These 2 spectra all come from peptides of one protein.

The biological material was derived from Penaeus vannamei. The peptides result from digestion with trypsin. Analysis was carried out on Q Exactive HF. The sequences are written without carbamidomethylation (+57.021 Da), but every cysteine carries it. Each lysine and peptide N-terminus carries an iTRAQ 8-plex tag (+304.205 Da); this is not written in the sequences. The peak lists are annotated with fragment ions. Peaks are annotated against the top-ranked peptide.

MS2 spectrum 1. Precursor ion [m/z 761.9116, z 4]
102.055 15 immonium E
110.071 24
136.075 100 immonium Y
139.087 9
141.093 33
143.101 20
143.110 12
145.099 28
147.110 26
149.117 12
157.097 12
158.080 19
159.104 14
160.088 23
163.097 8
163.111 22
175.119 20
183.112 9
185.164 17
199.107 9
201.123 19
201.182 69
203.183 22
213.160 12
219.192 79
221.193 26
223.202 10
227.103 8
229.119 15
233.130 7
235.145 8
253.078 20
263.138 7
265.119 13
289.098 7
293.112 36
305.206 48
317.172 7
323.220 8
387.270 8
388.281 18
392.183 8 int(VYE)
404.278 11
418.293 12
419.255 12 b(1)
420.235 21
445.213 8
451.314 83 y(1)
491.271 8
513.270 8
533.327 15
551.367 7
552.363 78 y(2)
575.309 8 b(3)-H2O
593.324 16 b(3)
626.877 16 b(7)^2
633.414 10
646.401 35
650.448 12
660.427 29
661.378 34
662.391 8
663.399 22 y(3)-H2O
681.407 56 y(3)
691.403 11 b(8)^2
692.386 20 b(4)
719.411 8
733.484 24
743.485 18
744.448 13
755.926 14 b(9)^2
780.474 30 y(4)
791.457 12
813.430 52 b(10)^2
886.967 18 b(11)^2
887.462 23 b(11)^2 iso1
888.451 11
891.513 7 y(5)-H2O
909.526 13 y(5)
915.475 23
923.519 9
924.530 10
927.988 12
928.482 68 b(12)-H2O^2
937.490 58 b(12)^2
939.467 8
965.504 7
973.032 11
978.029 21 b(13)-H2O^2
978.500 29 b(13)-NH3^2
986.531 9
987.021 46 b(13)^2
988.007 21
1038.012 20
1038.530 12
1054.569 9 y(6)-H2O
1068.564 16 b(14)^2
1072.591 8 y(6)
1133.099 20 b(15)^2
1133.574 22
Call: NSSVAGKEEDFTVYEVETK
Confidence in the match: 99%

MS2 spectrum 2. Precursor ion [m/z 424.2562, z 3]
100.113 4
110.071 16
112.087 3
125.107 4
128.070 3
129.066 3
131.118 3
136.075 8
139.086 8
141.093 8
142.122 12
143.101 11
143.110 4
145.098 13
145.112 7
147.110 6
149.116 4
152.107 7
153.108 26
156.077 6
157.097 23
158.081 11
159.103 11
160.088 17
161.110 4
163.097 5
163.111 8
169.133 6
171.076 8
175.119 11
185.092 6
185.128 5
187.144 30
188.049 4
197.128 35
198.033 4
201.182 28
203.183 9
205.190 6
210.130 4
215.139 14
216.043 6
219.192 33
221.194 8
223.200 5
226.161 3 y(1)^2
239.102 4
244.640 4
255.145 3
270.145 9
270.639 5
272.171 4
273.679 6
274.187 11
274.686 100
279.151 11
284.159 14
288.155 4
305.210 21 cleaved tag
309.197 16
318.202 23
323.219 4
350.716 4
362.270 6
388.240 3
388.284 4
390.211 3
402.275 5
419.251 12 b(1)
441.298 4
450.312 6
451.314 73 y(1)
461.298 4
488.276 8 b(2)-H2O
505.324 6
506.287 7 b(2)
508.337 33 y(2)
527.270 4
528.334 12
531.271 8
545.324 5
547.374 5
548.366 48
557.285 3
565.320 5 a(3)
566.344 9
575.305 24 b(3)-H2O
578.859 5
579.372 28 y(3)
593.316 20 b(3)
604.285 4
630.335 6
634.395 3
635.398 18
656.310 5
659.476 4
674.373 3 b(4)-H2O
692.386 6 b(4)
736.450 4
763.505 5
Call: NSSVAGK
Confidence in the match: 99%

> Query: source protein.
Putative beta-tubulin (C7M84_019241, A0A423SFE4).

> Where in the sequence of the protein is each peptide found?
NSSVAGK (308-314), NSSVAGKEEDFTVYEVETK (308-326).

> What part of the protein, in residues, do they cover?
19 of the 804 residues, or 2%.